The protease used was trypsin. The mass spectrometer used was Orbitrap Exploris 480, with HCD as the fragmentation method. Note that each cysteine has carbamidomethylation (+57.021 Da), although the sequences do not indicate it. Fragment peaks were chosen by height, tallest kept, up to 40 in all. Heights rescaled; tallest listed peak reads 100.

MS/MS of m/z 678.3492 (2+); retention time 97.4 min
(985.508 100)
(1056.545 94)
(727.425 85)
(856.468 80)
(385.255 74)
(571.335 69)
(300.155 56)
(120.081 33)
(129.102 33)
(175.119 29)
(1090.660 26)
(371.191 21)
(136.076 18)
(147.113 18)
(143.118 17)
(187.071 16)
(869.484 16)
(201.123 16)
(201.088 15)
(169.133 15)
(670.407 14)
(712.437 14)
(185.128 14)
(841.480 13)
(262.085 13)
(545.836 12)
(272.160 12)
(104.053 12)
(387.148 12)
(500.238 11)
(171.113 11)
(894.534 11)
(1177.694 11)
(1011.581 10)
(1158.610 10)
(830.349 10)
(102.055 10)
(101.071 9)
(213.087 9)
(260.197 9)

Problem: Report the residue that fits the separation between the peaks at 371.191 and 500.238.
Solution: Gap 129.047: glutamate (E), residue mass 129.043.

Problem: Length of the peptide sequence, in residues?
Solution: Residue count: 12.

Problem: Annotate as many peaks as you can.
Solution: 175.12 y1; 385.26 y3; 571.34 y4; 670.41 y5; 727.43 y6; 856.47 y7; 985.51 y8; 1056.55 y9; 187.07 b2; 300.16 b3; 371.19 b4; 500.24 b5; 272.16 a3; 185.13 int(IA); 201.09 int(AE); 387.15 int(AEEG); 102.06 imm. E

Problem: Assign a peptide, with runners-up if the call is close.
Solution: ADIAEEGVWPIR
Estimated confidence: 0.99

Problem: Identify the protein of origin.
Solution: Adenylate/guanylate cyclase (cyaA11, Q1MBD7, Rhizobium johnstonii), residues 9 to 20 (shared; other genes: 1).

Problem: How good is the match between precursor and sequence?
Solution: Calc. m/z 678.3513, error -3.1 ppm.

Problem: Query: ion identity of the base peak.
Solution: mz=985.508; ion=y8; description=the last 8 residues (EEGVWPIR), charge 1+